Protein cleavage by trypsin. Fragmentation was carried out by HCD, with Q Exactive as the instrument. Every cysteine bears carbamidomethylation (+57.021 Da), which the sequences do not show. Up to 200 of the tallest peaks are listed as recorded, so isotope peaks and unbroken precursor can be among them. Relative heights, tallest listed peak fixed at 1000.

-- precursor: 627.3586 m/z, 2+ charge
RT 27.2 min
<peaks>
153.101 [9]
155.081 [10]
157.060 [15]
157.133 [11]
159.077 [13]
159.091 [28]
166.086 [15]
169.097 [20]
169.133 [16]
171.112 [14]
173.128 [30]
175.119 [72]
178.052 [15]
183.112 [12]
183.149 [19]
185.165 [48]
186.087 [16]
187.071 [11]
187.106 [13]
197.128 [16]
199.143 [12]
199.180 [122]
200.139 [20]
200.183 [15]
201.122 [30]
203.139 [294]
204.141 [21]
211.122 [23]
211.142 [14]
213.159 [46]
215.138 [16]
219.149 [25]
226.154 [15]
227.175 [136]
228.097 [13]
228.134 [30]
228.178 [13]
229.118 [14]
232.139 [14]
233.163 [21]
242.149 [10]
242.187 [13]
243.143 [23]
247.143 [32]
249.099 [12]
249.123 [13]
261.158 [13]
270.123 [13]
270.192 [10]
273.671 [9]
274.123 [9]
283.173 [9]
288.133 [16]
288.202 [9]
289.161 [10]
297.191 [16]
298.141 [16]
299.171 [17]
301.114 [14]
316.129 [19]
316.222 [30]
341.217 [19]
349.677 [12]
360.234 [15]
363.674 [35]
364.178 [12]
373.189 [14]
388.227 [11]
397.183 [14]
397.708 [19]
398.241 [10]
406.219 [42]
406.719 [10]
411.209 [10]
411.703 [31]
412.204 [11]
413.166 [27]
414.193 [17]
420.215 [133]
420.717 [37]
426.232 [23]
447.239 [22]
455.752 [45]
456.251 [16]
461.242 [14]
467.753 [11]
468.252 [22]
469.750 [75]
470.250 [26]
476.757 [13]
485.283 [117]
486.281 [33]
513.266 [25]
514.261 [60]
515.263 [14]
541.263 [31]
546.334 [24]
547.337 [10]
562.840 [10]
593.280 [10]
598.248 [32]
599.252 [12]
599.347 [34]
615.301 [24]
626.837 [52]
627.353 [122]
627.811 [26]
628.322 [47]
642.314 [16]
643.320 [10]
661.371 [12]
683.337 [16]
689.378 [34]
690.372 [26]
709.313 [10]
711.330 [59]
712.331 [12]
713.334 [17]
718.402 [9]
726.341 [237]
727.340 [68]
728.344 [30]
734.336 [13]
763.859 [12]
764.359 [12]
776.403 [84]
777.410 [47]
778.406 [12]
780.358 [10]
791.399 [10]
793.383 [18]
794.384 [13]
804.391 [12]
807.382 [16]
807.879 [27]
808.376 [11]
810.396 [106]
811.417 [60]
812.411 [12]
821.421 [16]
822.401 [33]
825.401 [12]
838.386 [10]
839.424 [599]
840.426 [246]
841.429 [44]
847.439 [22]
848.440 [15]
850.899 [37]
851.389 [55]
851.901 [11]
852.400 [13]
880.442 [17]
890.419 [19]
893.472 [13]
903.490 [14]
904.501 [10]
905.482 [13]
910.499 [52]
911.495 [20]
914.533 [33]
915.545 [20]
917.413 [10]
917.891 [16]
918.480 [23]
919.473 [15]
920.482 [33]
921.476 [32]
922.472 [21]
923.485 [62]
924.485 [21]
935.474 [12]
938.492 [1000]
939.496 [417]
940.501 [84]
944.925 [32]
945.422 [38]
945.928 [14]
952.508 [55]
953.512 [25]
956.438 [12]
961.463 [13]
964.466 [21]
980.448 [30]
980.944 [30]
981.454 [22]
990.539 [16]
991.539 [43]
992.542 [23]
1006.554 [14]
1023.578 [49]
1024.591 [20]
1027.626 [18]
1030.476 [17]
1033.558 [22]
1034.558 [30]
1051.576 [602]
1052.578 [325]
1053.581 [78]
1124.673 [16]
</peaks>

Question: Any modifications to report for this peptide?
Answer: No modification to report.

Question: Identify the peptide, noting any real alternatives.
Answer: {"KPAEDGQLVILA": "99%"}

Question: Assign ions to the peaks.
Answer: {"203.14": "y2", "316.22": "y3", "226.15": "b2", "297.19": "b3", "426.23": "b4", "541.26": "b5", "726.34": "b7", "363.67": "b7^2+", "839.42": "b8", "420.22": "b8^2+", "938.49": "b9", "469.75": "b9^2+", "1051.58": "b10", "709.31": "b7-NH3", "821.42": "b8-H2O", "822.40": "b8-NH3", "411.21": "b8-H2O^2+", "411.70": "b8-NH3^2+", "920.48": "b9-H2O", "1033.56": "b10-H2O", "1034.56": "b10-NH3", "398.24": "a4", "513.27": "a5", "910.50": "a9", "1023.58": "a10", "627.35": "precursor^2+", "169.10": "int PA", "185.17": "int LV-CO", "186.09": "int GQ", "199.18": "int IL-CO", "213.16": "int LV", "227.18": "int IL", "242.15": "int QL", "298.14": "int PAE", "299.17": "int GQL", "301.11": "int DGQ", "341.22": "int QLV", "413.17": "int PAED", "598.25": "int PAEDGQ", "200.18": "int IL-CO isotope", "204.14": "y2 isotope", "228.18": "int IL isotope", "364.18": "b7^2+ isotope", "412.20": "b8-NH3^2+ isotope", "420.72": "b8^2+ isotope", "470.25": "b9^2+ isotope", "599.25": "int PAEDGQ isotope", "727.34": "b7 isotope", "728.34": "b7 2nd isotope", "840.43": "b8 isotope", "841.43": "b8 2nd isotope", "911.50": "a9 isotope", "939.50": "b9 isotope", "940.50": "b9 2nd isotope", "1024.59": "a10 isotope", "1052.58": "b10 isotope", "1053.58": "b10 2nd isotope"}

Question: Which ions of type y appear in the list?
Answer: y2 and y3.

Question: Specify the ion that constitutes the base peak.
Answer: The signal at m/z 938.492 is annotated b9: the first 9 residues (KPAEDGQLV), charge 1+.

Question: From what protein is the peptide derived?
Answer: Glyoxylate/succinic semialdehyde reductase 1 (LOC104217511, A0A1U7VVX0, Nicotiana sylvestris), residues 126 to 137 (other genes whose proteins hold it: 2).

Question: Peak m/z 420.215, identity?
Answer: The peak at m/z 420.215 is b8^2+: the first 8 residues (KPAEDGQL), charge 2+.